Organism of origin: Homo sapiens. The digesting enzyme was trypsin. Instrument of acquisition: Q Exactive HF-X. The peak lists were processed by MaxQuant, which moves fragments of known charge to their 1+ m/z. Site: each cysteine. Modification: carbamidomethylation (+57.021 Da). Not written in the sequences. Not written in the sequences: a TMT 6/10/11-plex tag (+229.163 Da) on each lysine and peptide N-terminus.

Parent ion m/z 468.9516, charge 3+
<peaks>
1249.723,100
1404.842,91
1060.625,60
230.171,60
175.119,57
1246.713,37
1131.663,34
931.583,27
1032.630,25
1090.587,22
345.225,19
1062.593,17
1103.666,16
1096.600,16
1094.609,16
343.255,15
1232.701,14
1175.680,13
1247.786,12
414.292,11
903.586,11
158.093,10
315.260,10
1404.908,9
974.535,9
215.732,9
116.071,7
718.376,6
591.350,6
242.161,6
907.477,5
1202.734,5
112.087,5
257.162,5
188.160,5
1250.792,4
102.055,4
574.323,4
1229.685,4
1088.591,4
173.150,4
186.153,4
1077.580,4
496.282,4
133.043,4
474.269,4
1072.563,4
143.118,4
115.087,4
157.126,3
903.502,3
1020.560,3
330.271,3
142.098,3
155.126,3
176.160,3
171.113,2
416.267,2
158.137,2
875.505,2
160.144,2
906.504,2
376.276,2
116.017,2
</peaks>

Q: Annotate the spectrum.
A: y1+ (175.119), y3+ (345.225), y4+ (474.269), y5++ (416.267), y6++ (496.282), y7+ (1062.593), b1+ (343.255), b2+ (414.292), b3+ (574.323), b4+ (931.583), b5+ (1060.625), b6+ (1131.663), y1-NH3+ (158.093), y2-NH3+ (257.162), y6-NH3+ (974.535), a1+ (315.260), a4+ (903.586), a5+ (1032.630), a6+ (1103.666), p+ (1404.842), int. ACKE (718.376), E immonium (102.055), R-NH3 immonium (112.087), C(cam) immonium (133.043), intact tag (230.171)

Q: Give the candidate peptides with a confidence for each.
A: LACKEAVR
Probability: 0.99